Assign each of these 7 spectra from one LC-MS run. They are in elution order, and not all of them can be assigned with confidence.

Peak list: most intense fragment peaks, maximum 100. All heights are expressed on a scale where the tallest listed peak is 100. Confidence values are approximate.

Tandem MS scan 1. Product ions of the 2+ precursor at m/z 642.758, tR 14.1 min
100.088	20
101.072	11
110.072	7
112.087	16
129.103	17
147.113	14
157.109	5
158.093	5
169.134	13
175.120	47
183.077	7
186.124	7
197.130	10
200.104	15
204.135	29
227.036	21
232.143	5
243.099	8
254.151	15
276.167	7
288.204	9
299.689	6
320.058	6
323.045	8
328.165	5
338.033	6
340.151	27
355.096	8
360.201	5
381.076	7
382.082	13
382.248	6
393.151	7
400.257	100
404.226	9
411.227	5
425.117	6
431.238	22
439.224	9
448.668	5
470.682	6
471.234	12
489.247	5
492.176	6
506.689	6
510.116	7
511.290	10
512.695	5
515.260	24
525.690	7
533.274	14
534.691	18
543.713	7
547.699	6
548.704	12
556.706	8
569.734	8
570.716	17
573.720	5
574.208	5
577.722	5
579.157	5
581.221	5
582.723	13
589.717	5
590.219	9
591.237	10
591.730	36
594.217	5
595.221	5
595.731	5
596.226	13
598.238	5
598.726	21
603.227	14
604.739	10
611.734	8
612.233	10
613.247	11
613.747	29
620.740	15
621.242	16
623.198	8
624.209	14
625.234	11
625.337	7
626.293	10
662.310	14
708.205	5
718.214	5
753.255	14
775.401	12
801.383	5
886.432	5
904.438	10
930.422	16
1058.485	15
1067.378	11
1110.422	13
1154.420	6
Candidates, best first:
1) AQQELEEQTR, carrying an iron(III) ion in place of three protons (+52.911 Da) at an undetermined site: high
Assigned peaks: 101.072 [Q immonium] | 112.087 [R-NH3 immonium] | 157.109 [y1-H2O] | 158.093 [y1-NH3] | 175.120 [y1] | 183.077 [b2-NH3] | 200.104 [b2] | 276.167 [y2] | 328.165 [b3] | 404.226 [y3] | 510.116 [b4] | 515.260 [y4-H2O] | 533.274 [y4] | 534.691 [y8-NH3++] | 598.238 [y9-H2O++] | 598.726 [y9-NH3++] | 623.198 [b5] | 662.310 [y5] | 775.401 [y6]

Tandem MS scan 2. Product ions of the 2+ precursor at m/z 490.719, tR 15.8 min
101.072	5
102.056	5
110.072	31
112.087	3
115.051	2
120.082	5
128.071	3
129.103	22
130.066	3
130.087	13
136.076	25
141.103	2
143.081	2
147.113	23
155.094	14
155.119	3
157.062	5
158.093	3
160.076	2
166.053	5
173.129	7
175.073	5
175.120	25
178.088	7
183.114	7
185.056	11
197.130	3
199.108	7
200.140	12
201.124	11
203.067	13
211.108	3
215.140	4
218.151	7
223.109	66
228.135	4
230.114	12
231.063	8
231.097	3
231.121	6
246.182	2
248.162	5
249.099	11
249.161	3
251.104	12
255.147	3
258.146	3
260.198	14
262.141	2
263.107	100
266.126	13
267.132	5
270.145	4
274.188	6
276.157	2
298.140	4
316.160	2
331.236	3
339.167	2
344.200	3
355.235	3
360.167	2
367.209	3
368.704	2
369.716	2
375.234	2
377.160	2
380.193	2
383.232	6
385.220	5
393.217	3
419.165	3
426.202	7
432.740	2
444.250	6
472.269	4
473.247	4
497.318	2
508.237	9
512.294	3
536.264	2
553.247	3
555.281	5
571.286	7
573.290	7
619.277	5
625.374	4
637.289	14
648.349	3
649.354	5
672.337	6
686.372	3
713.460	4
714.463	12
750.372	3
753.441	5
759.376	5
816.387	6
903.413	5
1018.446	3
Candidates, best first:
1) DDIEN[Deamidated]M[Oxidation]VK: high
Backbone bonds with an ion: 5 of 7 | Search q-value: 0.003 | Residues whose order the peaks leave open: E4-N5
Assigned peaks: 102.056 [E immonium] | 129.103 [y1-H2O] | 130.087 [y1-NH3] | 147.113 [y1] | 203.067 [a2] | 231.063 [b2] | 246.182 [y2] | 393.217 [y3] | 444.250 [y4-CH4SO] | 573.290 [y5-CH4SO] | 619.277 [y5-H2O] | 637.289 [y5] | 686.372 [y6-CH4SO] | 750.372 [y6]

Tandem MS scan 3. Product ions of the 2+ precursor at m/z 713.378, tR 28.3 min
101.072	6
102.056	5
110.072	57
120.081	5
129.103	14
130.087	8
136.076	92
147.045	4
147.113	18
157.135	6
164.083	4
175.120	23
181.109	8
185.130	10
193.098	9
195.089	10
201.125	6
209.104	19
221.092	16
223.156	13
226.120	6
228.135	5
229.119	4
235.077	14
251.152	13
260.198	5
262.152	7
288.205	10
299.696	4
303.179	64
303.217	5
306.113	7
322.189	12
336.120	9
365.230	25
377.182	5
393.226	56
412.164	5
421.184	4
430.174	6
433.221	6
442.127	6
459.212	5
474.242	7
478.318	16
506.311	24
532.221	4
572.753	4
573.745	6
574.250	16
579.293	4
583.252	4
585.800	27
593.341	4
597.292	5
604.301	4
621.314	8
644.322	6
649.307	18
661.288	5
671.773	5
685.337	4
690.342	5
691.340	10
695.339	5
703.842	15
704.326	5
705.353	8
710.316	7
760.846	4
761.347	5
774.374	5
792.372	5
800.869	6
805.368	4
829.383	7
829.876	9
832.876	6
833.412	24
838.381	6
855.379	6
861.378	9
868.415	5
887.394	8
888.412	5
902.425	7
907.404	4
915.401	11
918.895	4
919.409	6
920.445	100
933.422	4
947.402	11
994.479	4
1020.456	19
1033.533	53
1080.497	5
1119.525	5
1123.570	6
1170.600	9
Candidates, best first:
1) ALAHISGATSVDQR: very high
Backbone bonds with an ion: 9 of 13 | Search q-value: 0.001 | Residues whose order the peaks leave open: A1-L2, G7-A8, S10-D12
Assigned peaks: 101.072 [Q immonium] | 110.072 [H immonium] | 157.135 [a2] | 175.120 [y1] | 181.109 [internal AH-CO] | 185.130 [b2] | 201.125 [internal IS] | 209.104 [internal AH] | 223.156 [internal HI-CO] | 251.152 [internal HI] | 303.179 [y2] | 322.189 [internal LAH] | 365.230 [a4] | 393.226 [b4] | 478.318 [a5] | 506.311 [b5] | 585.800 [y11++] | 593.341 [b6] | 604.301 [y5] | 621.314 [y12++] | 705.353 [y6] | 833.412 [y8] | 902.425 [y9-H2O] | 920.445 [y9] | 1033.533 [y10] | 1123.570 [b12] | 1170.600 [y11]

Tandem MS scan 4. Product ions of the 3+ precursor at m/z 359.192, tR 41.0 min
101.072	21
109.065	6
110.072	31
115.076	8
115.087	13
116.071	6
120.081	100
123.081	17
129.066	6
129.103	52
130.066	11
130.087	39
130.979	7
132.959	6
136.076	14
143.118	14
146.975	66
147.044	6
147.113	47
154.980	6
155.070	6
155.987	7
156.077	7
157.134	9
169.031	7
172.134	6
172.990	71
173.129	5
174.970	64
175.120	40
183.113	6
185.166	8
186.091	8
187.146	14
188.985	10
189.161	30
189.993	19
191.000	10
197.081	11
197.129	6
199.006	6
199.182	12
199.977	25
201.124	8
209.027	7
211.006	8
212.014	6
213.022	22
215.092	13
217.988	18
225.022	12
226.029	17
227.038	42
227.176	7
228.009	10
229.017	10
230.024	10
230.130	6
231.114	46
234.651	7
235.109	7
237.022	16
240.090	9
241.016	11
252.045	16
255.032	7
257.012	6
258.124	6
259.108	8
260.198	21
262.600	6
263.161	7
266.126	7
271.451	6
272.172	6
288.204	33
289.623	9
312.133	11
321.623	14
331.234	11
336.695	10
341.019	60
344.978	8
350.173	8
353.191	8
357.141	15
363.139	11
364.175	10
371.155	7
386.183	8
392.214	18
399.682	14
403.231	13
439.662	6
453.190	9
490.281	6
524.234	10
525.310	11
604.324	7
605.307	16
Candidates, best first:
1) QFQFGHALK: high
Backbone bonds with an ion: 6 of 8 | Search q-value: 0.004 | Residues whose order the peaks leave open: Q1-Q3
Assigned peaks: 101.072 [a1] | 110.072 [H immonium] | 120.081 [F immonium] | 129.103 [y1-H2O] | 130.087 [y1-NH3] | 147.113 [y1] | 234.651 [y4++] | 258.124 [b2-H2O] | 259.108 [b2-NH3] | 260.198 [y2] | 263.161 [y5++] | 266.126 [internal GHA] | 331.234 [y3] | 336.695 [y6++] | 353.191 [precursor-H2O+++] | 364.175 [b6-H2O++] | 386.183 [b3-H2O] | 392.214 [y7-NH3++] | 399.682 [b7-H2O++] | 525.310 [y5]

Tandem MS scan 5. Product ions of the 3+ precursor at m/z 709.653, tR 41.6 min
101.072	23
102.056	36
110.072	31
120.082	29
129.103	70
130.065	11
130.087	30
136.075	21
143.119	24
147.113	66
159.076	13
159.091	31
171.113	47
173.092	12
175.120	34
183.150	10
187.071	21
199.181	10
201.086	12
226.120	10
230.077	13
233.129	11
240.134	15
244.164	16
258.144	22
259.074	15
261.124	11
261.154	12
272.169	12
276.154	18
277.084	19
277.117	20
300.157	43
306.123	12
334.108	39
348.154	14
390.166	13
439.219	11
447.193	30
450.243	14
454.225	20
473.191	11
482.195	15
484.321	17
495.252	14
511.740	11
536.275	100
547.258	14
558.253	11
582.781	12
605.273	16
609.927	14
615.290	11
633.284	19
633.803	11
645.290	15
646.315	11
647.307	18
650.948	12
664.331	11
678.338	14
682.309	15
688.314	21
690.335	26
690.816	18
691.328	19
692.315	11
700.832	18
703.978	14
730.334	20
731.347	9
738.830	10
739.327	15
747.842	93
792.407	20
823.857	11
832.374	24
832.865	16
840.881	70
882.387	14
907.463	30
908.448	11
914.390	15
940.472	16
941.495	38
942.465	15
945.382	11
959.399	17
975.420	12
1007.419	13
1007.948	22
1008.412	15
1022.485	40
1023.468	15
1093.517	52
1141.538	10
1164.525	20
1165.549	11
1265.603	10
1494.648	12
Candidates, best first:
1) LGEM[Oxidation]WNN[Deamidated]TAADDKQPYEK: low
2) LGEM[Oxidation]WN[Deamidated]NTAADDKQPYEK: very low
Assigned peaks for the first candidate: 101.072 [Q immonium] | 102.056 [E immonium] | 129.103 [y1-H2O] | 130.087 [y1-NH3] | 136.075 [Y immonium] | 143.119 [a2] | 147.113 [y1] | 159.076 [internal GE-CO] | 159.091 [W immonium] | 171.113 [b2] | 173.092 [internal TA] | 187.071 [internal GE] | 226.120 [internal QP] | 230.077 [internal NN[Deamidated]] | 233.129 [internal PY-CO] | 258.144 [y2-H2O] | 259.074 [internal EM[Oxidation]-H2O] | 261.124 [internal PY] | 276.154 [y2] | 277.084 [internal EM[Oxidation]] | 300.157 [b3] | 334.108 [internal GEM[Oxidation]] | 390.166 [internal PYE] | 439.219 [y3] | 447.193 [b4] | 454.225 [y7++] | 511.740 [y8++] | 536.275 [y4] | 547.258 [y9++] | 582.781 [y10++] | 646.315 [y5-H2O] | 647.307 [y5-NH3] | 664.331 [y5] | 682.309 [y12-NH3++] | 688.314 [precursor-CH4SO+++] | 690.816 [y12++] | 703.978 [precursor-NH3+++] | 738.830 [y13-H2O++] | 739.327 [y13-NH3++] | 747.842 [y13++] | 832.374 [y14-NH3++] | 840.881 [y14++] | 907.463 [y7] | 914.390 [y15++] | 945.382 [b8-H2O] | 1007.419 [y17++] | 1022.485 [y8] | 1093.517 [y9] | 1265.603 [y11] | 1494.648 [y13]

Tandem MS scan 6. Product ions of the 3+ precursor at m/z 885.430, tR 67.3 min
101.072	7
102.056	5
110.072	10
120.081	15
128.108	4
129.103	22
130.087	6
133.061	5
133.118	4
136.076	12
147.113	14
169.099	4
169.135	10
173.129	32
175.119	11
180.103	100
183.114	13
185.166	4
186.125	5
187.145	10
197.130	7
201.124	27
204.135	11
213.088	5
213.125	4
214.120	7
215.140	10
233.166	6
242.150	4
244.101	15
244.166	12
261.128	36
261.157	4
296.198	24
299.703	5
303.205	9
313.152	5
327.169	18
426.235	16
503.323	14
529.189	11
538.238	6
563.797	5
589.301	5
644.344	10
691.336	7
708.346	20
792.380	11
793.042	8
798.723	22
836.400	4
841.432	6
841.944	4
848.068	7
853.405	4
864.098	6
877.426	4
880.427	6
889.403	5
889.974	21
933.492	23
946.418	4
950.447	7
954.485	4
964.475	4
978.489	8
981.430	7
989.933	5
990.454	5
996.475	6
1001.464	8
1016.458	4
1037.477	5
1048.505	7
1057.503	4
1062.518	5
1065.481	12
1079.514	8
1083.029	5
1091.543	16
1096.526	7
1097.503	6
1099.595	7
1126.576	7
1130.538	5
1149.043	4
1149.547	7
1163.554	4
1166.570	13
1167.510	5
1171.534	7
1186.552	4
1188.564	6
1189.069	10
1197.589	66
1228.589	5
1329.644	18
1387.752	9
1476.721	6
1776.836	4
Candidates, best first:
1) VTLFSDSKPLGSEDIDNQGLM[Dioxidation]MPK: low
2) VTLFSDSKPLGSEDIDNQGLMM[Dioxidation]PK: very low
Assigned peaks for the first candidate: 101.072 [Q immonium] | 102.056 [E immonium] | 120.081 [F immonium] | 129.103 [y1-H2O] | 130.087 [y1-NH3] | 147.113 [y1] | 173.129 [a2] | 183.114 [b2-H2O] | 201.124 [b2] | 244.166 [y2] | 296.198 [b3-H2O] | 538.238 [y4] | 708.346 [y6] | 836.400 [y7] | 950.447 [y8] | 996.475 [y18++] | 1065.481 [y9] | 1097.503 [y20++] | 1476.721 [b14] | 1776.836 [y16]

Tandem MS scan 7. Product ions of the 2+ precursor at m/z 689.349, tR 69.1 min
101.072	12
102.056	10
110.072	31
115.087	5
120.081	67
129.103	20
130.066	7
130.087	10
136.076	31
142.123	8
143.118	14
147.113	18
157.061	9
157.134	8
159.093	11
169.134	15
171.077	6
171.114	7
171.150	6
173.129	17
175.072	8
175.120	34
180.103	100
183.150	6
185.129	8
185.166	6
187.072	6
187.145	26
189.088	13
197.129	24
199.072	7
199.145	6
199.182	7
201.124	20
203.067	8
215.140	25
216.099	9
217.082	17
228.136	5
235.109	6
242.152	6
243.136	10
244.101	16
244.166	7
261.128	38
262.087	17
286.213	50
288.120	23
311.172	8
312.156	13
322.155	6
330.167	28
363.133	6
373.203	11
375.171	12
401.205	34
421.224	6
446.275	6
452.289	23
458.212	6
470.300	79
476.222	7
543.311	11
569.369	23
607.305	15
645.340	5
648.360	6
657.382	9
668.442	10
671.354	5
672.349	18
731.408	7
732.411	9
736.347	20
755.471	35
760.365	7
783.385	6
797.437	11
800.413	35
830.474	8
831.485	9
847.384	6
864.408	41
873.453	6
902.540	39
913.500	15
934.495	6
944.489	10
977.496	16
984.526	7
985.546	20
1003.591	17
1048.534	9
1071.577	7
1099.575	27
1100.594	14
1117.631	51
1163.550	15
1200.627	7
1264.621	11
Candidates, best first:
1) ITDAIQEWVM[Oxidation]R: very high
Backbone bonds with an ion: 9 of 10 | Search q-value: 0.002 | Residues whose order the peaks leave open: I1-T2
Assigned peaks: 101.072 [Q immonium] | 102.056 [E immonium] | 159.093 [W immonium] | 175.120 [y1] | 187.145 [a2] | 197.129 [b2-H2O] | 215.140 [b2] | 288.120 [internal TDA] | 312.156 [b3-H2O] | 322.155 [y2] | 330.167 [b3] | 401.205 [b4] | 421.224 [y3] | 607.305 [y4] | 672.349 [y5-CH4SO] | 736.347 [y5] | 800.413 [y6-CH4SO] | 847.384 [y6-NH3] | 864.408 [y6] | 977.496 [y7] | 984.526 [y8-CH4SO] | 1048.534 [y8] | 1163.550 [y9]

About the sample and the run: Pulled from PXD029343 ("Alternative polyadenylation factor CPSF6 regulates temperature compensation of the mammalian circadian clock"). The biological source of the sample is Homo sapiens. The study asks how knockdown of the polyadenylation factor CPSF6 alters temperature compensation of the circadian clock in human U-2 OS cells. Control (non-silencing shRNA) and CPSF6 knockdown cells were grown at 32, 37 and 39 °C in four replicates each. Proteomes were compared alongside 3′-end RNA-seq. Experimental condition: strain: U-2 OS; material: cells. Protein cleavage by trypsin. Which instrument and fragmentation? Q Exactive HF and HCD.